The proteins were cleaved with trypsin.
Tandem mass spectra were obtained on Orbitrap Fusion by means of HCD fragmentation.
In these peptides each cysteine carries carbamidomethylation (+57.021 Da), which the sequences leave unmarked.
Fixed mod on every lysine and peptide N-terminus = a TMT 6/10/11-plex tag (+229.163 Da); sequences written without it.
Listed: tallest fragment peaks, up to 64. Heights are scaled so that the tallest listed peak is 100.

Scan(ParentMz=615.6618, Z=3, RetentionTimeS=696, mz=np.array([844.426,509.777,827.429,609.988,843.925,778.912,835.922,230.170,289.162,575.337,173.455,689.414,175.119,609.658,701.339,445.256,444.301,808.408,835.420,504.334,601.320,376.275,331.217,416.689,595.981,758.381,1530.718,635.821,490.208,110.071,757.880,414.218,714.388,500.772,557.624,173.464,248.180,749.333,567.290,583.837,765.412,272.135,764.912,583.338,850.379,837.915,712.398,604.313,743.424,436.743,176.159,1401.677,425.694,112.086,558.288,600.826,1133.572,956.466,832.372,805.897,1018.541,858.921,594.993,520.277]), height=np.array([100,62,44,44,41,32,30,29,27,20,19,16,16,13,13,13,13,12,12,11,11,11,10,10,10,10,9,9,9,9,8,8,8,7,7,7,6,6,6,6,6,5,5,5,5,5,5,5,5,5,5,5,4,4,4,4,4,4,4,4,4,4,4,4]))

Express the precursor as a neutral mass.
1843.964 Da, where the mass equals 3 times (m/z − 1.00728).

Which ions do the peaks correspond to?
175.119 (y1 +R); 289.162 (y2 +N); 445.256 (y5++ +NKE); 1018.541 (y6 +E); 509.777 (y6++); 1133.572 (y7 +D); 567.290 (y7++); 635.821 (y8++ +H); 1401.677 (y9 +M); 701.339 (y9++); 757.880 (y10++ +I); 331.217 (b1 +T); 444.301 (b2 +I); 575.337 (b3 +M); 712.398 (b4 +H); 827.429 (b5 +D); 414.218 (b5++); 956.466 (b6 +E); 714.388 (b8++ +NK); 778.912 (b9++ +E); 835.922 (b10++ +N); 272.135 (y2-NH3); 436.743 (y5-NH3++); 500.772 (y6-H2O++); 558.288 (y7-H2O++); 609.658 (precursor-H2O+++); 609.988 (precursor-NH3+++); 110.071 (imm(H)); 112.086 (imm(R-NH3)); 230.170 (intact tag); 758.381 (y10++ 13C)

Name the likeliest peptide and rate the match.
TIMHDENKENR, probability 99%

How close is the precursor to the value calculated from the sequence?
The calculated m/z comes out at 615.6612, for an error of +1.1 ppm.

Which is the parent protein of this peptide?
Dedicator of cytokinesis protein 1 (DOCK1, Q14185), residues 1186 to 1196.